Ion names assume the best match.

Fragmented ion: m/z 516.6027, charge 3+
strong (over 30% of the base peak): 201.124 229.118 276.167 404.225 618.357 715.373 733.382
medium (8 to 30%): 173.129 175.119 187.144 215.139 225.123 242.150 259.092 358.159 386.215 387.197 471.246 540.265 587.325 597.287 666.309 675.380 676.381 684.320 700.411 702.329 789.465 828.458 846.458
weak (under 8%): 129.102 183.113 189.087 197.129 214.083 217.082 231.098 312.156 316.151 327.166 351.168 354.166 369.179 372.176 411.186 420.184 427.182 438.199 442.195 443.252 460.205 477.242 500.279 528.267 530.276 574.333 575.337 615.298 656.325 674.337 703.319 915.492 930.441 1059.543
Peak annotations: 175.119 [y1] | 187.144 [int(TL-CO)] | 189.087 [int(DT-CO)] | 197.129 [int(TL-H2O)] | 201.124 [a2] | 215.139 [int(TL)] | 217.082 [int(DT)] | 229.118 [b2] | 231.098 [int(EQ(deam)-CO)] | 242.150 [int(LQ)] | 259.092 [int(EQ(deam))] | 276.167 [y2] | 316.151 [int(SLD)] | 354.166 [int(EQ(deam)L-H2O)] | 358.159 [b3] | 372.176 [int(EQ(deam)L)] | 386.215 [y3-H2O] | 387.197 [y3-NH3] | 404.225 [y3] | 443.252 [a4] | 471.246 [b4] | 500.279 [y4-NH3] | 528.267 [b5] | 530.276 [y10-H2O^2] | 597.287 [b6-H2O] | 615.298 [b6] | 618.357 [y5] | 674.337 [a7] | 684.320 [b7-H2O] | 702.329 [b7] | 715.373 [y6-H2O] | 733.382 [y6] | 828.458 [y7-H2O] | 915.492 [y8-H2O] | 930.441 [b9] | 1059.543 [y10-H2O]
Top hit: VEQ(deam)LGSSLDTLQTR (confidence 0.99)
Modifications: deamidation on Q3; Cleavages seen: 11 of 13; Protein: Cyclic nucleotide-gated channel alpha-3 (CNGA3, Q16281); Taxon: Homo sapiens; Residues the ladder does not order: V1-E2, T10-L11

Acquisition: The sample was sourced from Homo sapiens. Digested with trypsin. Fragmentation type: HCD.